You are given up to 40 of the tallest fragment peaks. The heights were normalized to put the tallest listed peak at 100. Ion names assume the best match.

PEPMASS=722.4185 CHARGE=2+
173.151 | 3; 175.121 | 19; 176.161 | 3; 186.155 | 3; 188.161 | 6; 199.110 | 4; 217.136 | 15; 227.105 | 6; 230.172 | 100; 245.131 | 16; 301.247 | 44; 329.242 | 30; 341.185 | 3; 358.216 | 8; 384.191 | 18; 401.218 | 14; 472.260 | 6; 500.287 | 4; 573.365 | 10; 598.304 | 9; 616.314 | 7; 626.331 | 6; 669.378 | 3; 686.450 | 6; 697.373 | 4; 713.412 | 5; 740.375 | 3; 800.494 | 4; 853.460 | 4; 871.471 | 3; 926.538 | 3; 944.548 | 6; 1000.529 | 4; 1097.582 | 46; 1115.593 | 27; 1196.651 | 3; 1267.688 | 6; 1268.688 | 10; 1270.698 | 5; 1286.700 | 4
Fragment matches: none
Hits: unidentified
Neutral mass: 1442.822 Da

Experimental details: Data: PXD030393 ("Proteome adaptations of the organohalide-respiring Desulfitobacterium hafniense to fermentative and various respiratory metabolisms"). The sample was taken from Desulfitobacterium hafniense DCB-2. Recorded for this sample: strain: DCB-2; material: cells; extract: OFF-Gel peptide fraction; fraction: 07. The proteins were cleaved with trypsin. MS2 spectra: HCD, acquired on Orbitrap Fusion Lumos.